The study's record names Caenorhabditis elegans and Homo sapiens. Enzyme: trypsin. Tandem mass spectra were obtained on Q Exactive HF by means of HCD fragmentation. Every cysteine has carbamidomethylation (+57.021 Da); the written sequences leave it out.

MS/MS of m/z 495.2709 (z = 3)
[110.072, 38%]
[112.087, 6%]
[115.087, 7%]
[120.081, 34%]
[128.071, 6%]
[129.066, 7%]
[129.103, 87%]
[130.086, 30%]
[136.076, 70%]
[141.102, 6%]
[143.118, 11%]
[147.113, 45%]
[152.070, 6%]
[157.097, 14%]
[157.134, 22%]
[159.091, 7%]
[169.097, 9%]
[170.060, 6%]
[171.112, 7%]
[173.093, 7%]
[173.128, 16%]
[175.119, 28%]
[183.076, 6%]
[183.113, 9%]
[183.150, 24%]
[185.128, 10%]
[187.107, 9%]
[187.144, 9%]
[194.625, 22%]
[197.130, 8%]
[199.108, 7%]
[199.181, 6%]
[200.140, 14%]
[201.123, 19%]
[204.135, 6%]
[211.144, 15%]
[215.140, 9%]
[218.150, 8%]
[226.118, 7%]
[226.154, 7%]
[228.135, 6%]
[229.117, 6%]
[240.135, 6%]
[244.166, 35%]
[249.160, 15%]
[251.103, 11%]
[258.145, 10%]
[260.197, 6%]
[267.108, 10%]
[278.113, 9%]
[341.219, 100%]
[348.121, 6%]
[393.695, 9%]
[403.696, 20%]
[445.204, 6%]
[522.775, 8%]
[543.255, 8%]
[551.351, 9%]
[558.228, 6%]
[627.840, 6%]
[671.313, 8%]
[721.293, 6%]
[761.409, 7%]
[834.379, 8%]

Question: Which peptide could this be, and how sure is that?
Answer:
1. LYEHQYVPLPPK (prob. 99%)

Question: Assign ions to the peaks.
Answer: 110.072: Imm-H, 129.103: y1-H2O, 130.086: y1-NH3, 136.076: Imm-Y, 147.113: y1, 171.112: y3²⁺, 226.154: y2-H2O, 244.166: y2, 249.160: a2, 341.219: y3, 543.255: b4, 551.351: y5, 558.228: int. YEHQ, 671.313: b5, 834.379: b6